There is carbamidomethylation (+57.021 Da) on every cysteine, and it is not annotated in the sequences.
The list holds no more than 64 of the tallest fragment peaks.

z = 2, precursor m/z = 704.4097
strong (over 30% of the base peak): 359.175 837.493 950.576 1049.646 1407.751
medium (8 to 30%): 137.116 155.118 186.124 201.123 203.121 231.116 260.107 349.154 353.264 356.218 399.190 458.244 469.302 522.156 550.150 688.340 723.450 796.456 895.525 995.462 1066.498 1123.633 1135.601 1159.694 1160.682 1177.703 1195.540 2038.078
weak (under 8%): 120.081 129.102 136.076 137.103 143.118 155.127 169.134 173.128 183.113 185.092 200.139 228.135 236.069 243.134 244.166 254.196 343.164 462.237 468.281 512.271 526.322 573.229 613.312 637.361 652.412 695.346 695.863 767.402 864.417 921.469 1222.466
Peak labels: 155.127 is y(1) +K(+8), 254.196 is y(2) +V, 353.264 is y(3) +V, 652.412 is y(6) +DAI, 723.450 is y(7) +A, 837.493 is y(8) +N, 950.576 is y(9) +L, 1049.646 is y(10) +V, 1177.703 is y(11) +Q, 231.116 is b(2) +VM, 359.175 is b(3) +Q, 458.244 is b(4) +V, 137.116 is y(1)-H2O, 1159.694 is y(11)-H2O, 1160.682 is y(11)-NH3, 203.121 is a(2), 200.139 is int(QV-CO), 228.135 is int(QV), 260.107 is int(MQ)
Likeliest peptide: VMQVLNADAIVVK(+8)
P(correct): 99%
Mods: a heavy SILAC label on K13
Formula: C56[13C]6H110N14[15N]2O18S
Monoisotopic mass: 1406.8047 Da
Bond coverage: 9 of 12
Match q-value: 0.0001
Protein: Staphylococcal nuclease domain-containing protein 1 (SND1, Q7KZF4)
Residues: 347-359
Stretches of unproven order: V1-M2, D8-I10

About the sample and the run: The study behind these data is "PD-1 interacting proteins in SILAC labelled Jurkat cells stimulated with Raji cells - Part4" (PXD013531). Origin (species): Homo sapiens. Sample details: strain: Jurkat T cells with heavy-labelled Raji B cells; material: PD-1-OST affinity-purified complexes from cell lysate; extract: Strep-Tactin affinity purification. Proteolysis: trypsin. For these measurements the instrument was Orbitrap Fusion Lumos. Peaks come from MaxQuant's processed lists, in which most multiply charged fragments are given as 1+.